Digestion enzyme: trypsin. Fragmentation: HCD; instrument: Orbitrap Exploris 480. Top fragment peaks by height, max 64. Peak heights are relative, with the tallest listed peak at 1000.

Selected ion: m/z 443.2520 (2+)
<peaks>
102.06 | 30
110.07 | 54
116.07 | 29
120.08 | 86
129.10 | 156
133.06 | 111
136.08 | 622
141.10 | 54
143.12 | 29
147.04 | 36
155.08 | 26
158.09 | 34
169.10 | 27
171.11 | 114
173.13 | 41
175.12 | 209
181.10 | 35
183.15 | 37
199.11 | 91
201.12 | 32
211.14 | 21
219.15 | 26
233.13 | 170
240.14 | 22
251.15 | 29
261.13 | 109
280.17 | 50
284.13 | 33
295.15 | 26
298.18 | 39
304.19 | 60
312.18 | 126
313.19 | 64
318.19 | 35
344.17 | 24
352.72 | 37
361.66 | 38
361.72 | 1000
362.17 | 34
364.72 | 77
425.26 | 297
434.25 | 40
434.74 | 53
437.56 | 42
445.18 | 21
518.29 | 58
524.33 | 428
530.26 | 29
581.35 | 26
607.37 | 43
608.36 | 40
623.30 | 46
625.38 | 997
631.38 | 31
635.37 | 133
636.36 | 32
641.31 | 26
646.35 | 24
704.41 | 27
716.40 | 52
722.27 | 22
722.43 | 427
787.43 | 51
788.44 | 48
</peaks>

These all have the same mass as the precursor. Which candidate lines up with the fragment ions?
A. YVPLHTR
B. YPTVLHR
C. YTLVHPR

B, YPTVLHR.

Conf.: 0.99
Fragment matches: H immonium at 110.07; Y immonium at 136.08; y1-NH3 at 158.09; int. PT-CO at 171.11; int. TV-CO at 173.13; y1 at 175.12; int. PT-H2O at 181.10; int. PT at 199.11; int. TV at 201.12; a2 at 233.13; int. LH at 251.15; b2 at 261.13; int. PTV-H2O at 280.17; y2-NH3 at 295.15; int. PTV at 298.18; y5-H2O++ at 304.19; y2 at 312.18; y5++ at 313.19; b3-H2O at 344.17; y6-H2O++ at 352.72; y6++ at 361.72; y3 at 425.26; precursor-H2O++ at 434.25; precursor-NH3++ at 434.74; y4 at 524.33; y5-H2O at 607.37; y5-NH3 at 608.36; y5 at 625.38; y6 at 722.43